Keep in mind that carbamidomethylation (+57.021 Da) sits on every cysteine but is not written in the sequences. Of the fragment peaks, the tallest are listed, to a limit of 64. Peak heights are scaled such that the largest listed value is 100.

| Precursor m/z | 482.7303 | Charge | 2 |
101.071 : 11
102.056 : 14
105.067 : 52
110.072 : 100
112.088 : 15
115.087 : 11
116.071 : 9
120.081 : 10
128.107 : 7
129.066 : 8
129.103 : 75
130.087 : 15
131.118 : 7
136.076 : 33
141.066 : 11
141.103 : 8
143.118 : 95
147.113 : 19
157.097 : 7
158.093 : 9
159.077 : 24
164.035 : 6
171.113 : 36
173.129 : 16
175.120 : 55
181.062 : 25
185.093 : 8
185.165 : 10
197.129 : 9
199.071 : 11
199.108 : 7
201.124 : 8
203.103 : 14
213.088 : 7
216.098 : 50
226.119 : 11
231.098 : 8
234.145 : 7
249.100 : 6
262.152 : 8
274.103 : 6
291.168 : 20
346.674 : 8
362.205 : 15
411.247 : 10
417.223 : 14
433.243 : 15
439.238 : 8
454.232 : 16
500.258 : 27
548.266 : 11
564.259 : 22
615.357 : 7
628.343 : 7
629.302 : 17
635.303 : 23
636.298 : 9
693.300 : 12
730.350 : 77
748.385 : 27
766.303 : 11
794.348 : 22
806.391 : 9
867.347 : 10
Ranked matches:
  AVTEM(ox)NQR | 0.99
Modifications: oxidation on M5
Calculated monoisotopic mass: 963.4444 Da
Mass error: +1.7 ppm
Intensity explained: 34%
Bonds covered: 5 of 7
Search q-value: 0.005
Protein's organism: Neurospora crassa
Neutral mass: 963.446 Da
Fragment matches:
* 101.07 = imm(Q)
* 102.06 = imm(E)
* 112.09 = imm(R-NH3)
* 143.12 = a2
* 158.09 = y1-NH3
* 171.11 = b2
* 175.12 = y1
* 417.22 = y3
* 500.26 = y4-CH4SO
* 564.26 = y4
* 629.30 = y5-CH4SO
* 693.30 = y5
* 730.35 = y6-CH4SO
* 794.35 = y6

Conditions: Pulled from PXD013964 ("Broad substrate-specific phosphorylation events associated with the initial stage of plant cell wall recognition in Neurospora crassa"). Derived from Neurospora crassa. Recorded for this sample: strain: FGSC 2489; genotype: wild type; medium: Vogel's salts, pre-grown on 2% sucrose; treatment: cellobiose; dose: 0.5%; time: 2 minute. Digestion of the proteins employed trypsin. The experiment used Q Exactive as its mass spectrometer.